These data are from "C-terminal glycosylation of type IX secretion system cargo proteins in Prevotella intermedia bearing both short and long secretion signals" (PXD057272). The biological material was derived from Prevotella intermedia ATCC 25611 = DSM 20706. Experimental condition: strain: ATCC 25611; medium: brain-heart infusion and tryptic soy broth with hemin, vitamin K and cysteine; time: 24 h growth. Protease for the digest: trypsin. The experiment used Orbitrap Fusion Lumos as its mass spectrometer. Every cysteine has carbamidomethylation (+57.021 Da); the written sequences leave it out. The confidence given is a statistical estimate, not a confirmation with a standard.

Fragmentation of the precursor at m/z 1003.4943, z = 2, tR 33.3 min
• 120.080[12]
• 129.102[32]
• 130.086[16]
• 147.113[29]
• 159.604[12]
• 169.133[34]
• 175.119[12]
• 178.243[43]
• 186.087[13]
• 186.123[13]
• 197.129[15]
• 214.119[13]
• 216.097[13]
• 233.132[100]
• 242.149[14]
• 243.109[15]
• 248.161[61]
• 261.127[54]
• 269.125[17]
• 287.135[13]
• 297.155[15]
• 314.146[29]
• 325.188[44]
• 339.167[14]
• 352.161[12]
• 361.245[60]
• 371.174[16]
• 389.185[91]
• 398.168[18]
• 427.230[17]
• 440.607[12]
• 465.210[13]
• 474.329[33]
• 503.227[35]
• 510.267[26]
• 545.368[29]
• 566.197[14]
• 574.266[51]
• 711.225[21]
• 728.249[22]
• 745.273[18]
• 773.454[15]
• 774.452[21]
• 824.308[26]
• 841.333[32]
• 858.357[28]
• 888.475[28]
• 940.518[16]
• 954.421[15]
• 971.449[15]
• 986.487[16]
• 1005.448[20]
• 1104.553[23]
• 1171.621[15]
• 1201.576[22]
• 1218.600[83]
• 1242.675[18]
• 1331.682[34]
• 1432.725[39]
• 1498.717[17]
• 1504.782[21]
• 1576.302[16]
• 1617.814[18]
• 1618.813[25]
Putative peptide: M[+15.9949]LQNATINSEDNNAILTK [0.99]
Formula: C82H140N24O32S | Explained intensity: 65% | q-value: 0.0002 | Specificity: one end was not made by the enzyme
Identified fragments: 129.102 is y1-H2O; 130.086 is y1-NH3; 147.113 is y1; 186.087 is int. NA; 197.129 is b2-CH4SO; 233.132 is a2; 242.149 is int. LQ; 243.109 is int. QN; 248.161 is y2; 261.127 is b2; 269.125 is int. NAT-H2O; 287.135 is int. NAT; 314.146 is int. QNA; 325.188 is b3-CH4SO; 361.245 is y3; 371.174 is b3-H2O; 389.185 is b3; 427.230 is int. LQNA; 474.329 is y4; 503.227 is b4; 510.267 is b5-CH4SO; 545.368 is y5; 574.266 is b5; 773.454 is y7; 888.475 is y8; 1104.553 is y10; 1201.576 is y11-NH3; 1218.600 is y11; 1331.682 is y12; 1432.725 is y13; 1617.814 is y15; 1618.813 is y15 isotope